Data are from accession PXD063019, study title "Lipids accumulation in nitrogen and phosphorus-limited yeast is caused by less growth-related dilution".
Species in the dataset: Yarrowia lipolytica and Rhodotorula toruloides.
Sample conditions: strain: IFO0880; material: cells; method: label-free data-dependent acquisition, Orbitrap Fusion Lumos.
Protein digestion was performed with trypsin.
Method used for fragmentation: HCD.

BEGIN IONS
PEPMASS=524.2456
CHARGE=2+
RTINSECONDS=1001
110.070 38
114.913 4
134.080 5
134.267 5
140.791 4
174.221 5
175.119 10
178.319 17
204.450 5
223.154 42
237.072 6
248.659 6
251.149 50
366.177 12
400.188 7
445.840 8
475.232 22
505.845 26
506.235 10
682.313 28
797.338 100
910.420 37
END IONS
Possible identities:
- HLDGAESYR: 99%
Monoisotopic mass: 1046.4781 Da
Error: -1.4 ppm
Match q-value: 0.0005
Precursor neutral mass: 1046.477 Da
Explained peaks: 110.07 is H immonium, 175.12 is y1, 223.15 is a2, 251.15 is b2, 366.18 is b3, 682.31 is y6, 797.34 is y7, 910.42 is y8